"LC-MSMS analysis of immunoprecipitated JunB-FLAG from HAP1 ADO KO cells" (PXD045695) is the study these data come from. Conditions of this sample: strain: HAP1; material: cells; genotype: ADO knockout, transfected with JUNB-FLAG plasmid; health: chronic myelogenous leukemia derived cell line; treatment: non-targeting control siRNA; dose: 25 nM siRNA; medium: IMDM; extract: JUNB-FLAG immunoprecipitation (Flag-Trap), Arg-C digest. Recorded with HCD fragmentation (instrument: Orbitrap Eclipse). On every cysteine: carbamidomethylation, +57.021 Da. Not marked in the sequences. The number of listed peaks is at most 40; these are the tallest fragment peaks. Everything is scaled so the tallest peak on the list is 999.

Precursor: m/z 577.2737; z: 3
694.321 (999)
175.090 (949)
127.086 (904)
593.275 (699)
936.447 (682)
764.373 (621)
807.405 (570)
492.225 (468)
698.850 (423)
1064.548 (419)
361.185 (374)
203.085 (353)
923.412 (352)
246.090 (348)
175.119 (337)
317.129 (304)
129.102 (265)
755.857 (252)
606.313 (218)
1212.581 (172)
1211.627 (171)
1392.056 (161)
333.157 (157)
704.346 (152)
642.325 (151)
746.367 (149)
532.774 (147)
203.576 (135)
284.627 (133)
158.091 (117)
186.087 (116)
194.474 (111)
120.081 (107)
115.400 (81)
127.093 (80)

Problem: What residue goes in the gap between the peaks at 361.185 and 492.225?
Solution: For a gap of 131.040, the match is methionine (M), with residue mass 131.040.

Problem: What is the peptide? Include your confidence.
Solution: {"AMMNAFKEITTMADR": "firm, 99%"}

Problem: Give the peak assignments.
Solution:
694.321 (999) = y6+
175.090 (949) = a2+
127.086 (904) = n/a
593.275 (699) = y5+
936.447 (682) = y8+
764.373 (621) = y13++
807.405 (570) = y7+
492.225 (468) = y4+
698.850 (423) = y12++
1064.548 (419) = y9+
361.185 (374) = y3+
203.085 (353) = b2+
923.412 (352) = b8+
246.090 (348) = internal MN
175.119 (337) = y1+
317.129 (304) = internal MNA
129.102 (265) = n/a
755.857 (252) = y13-NH3++
606.313 (218) = y10++
1212.581 (172) = n/a
1211.627 (171) = n/a
1392.056 (161) = n/a
333.157 (157) = internal NAF
704.346 (152) = n/a
642.325 (151) = n/a
746.367 (149) = n/a
532.774 (147) = y9++
203.576 (135) = n/a
284.627 (133) = n/a
158.091 (117) = y1-NH3+
186.087 (116) = internal NA
194.474 (111) = n/a
120.081 (107) = imm. F
115.400 (81) = n/a
127.093 (80) = n/a

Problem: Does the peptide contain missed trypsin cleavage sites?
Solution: Missed sites: 1, after K7.

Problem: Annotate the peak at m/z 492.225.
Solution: The peak at m/z 492.225 is y4+: the last 4 residues (MADR), charge 1+.

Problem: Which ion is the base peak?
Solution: The peak at m/z 694.321 belongs to y6+, i.e. the last 6 residues (TTMADR), charge 1+.

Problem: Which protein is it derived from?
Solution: Transcription initiation factor IIB (GTF2B, Q00403), residues 113 to 127.